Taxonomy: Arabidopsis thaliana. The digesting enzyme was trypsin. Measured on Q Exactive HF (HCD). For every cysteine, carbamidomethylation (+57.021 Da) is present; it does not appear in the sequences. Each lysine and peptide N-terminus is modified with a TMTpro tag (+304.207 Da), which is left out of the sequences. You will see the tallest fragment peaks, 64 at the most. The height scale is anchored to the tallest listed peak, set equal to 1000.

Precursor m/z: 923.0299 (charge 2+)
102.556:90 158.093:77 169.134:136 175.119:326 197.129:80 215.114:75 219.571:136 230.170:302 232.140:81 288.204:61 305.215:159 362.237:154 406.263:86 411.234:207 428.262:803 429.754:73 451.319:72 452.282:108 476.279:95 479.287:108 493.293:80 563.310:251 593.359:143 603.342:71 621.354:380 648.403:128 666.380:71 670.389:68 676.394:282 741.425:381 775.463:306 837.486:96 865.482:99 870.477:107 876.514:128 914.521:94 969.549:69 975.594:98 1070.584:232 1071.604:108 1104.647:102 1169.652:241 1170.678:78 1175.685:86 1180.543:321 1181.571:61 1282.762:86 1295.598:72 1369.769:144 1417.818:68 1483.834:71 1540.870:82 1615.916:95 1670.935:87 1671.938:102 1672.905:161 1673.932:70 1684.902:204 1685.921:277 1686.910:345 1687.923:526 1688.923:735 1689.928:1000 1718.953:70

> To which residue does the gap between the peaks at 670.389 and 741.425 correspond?
That is a gap of 71.036, so it matches alanine (A) (residue mass 71.037).

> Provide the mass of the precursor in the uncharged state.
Computed: 1844.045 Da. Method: (m/z − 1.00728) × 2.

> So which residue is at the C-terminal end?
Arginine, i.e. R.

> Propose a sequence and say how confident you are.
GNSIVTVEALEPVGR [90%]

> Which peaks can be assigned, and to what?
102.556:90[?] 158.093:77[y1-NH3] 169.134:136[?] 175.119:326[y1] 197.129:80[?] 215.114:75[y2-NH3] 219.571:136[?] 230.170:302[?] 232.140:81[y2] 288.204:61[?] 305.215:159[whole tag] 362.237:154[b1] 406.263:86[?] 411.234:207[y4-NH3] 428.262:803[y4] 429.754:73[?] 451.319:72[?] 452.282:108[?] 476.279:95[b2] 479.287:108[?] 493.293:80[?] 563.310:251[b3] 593.359:143[?] 603.342:71[?] 621.354:380[?] 648.403:128[a4] 666.380:71[?] 670.389:68[y6] 676.394:282[b4] 741.425:381[y7] 775.463:306[b5] 837.486:96[?] 865.482:99[?] 870.477:107[y8] 876.514:128[b6] 914.521:94[parent-NH3^2] 969.549:69[?] 975.594:98[?] 1070.584:232[y10] 1071.604:108[?] 1104.647:102[?] 1169.652:241[y11] 1170.678:78[?] 1175.685:86[?] 1180.543:321[?] 1181.571:61[?] 1282.762:86[?] 1295.598:72[?] 1369.769:144[y13] 1417.818:68[?] 1483.834:71[?] 1540.870:82[?] 1615.916:95[?] 1670.935:87[b14] 1671.938:102[b14 iso1] 1672.905:161[?] 1673.932:70[?] 1684.902:204[?] 1685.921:277[?] 1686.910:345[?] 1687.923:526[?] 1688.923:735[?] 1689.928:1000[?] 1718.953:70[?]

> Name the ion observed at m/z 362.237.
The ion at m/z 362.237 is b1, corresponding to the first residue (G), charge 1+.

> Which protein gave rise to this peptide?
Probable small nuclear ribonucleoprotein G (At2g23930, O82221), residues 64 to 78 (shared; other genes: 6).